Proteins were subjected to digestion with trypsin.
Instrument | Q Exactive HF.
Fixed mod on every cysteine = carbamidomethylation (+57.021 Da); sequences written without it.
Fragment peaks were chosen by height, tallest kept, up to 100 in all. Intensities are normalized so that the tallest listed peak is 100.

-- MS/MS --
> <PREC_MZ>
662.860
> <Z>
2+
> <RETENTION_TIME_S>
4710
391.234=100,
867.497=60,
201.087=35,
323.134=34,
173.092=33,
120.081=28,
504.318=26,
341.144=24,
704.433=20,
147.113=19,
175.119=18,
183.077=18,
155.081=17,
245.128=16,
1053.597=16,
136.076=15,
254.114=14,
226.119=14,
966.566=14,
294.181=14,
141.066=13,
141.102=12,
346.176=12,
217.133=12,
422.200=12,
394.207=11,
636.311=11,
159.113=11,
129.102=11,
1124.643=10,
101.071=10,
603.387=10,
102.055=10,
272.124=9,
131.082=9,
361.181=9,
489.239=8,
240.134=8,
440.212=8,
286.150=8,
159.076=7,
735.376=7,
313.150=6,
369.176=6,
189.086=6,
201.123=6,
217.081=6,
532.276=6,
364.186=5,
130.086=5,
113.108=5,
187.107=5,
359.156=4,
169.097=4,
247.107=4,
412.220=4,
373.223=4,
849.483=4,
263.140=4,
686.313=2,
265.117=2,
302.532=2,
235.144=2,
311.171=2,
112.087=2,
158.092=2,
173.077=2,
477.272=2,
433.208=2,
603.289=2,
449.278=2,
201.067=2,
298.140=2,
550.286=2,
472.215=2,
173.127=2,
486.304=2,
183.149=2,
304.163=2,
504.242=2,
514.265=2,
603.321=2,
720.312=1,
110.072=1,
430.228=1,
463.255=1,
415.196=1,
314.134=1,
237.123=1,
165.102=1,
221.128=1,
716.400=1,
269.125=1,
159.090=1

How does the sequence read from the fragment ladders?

For the precursor at m/z 662.860 in charge state 2+, the neutral mass is 1323.705 Da.

In the y series, reading runs from the C-terminus and begins at water plus a proton (19.018):
y1 147.113: +128.095 = K
y2 294.181: +147.068 = F
y3 391.234: +97.053 = P
y4 504.318: +113.084 = L/I
y5 603.387: +99.069 = V
y6 704.433: +101.046 = T
y7 867.497: +163.064 = Y
y8 966.566: +99.069 = V
y9 1053.597: +87.031 = S
y10 1124.643: +71.046 = A
Gap from the last y ion to MH+: 200.07 = a gap that may be A + E (this step gives no order)

Take a proton (1.007) as the start and read the b series from the N-terminus:
b2 201.087: +200.080 = a gap that may be A + E (this step gives no order)
b3 272.124: +71.037 = A
b4 359.156: +87.032 = S

Sequence with mass gaps: (200.080 Da)ASVYTVLPFK. Each L may be isoleucine.

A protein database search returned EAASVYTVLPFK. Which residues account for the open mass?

EA accounts for the 200.080 gap (calc. 200.080).
Calculated mass 1323.707 Da; observed 1323.705 Da.

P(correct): 0.99
Identified fragments: a1 102.055; immonium F 120.081; y1-H2O 129.102; y1-NH3 130.086; int(AS-CO) 131.082; immonium Y 136.076; int(AS-H2O) 141.066; y1 147.113; int(AS) 159.076; int(SV-CO) 159.113; int(SV-H2O) 169.097; a2 173.092; int(TV-CO) 173.127; b2-H2O 183.077; int(SV) 187.107; b2 201.087; int(TV) 201.123; int(PF-CO) 217.133; int(VY-CO) 235.144; int(YT-CO) 237.123; int(PF) 245.128; int(YT-H2O) 247.107; b3-H2O 254.114; int(VY) 263.140; int(YT) 265.117; b3 272.124; y2 294.181; b4-H2O 341.144; int(VYT-H2O) 346.176; b4 359.156; int(VYT) 364.186; y3-H2O 373.223; y3 391.234; b5-H2O 440.212; int(VYTV) 463.255; int(YTVL) 477.272; y4-H2O 486.304; y4 504.318; y5 603.387; y6 704.433; y7-H2O 849.483; y7 867.497; y8 966.566; y9 1053.597; y10 1124.643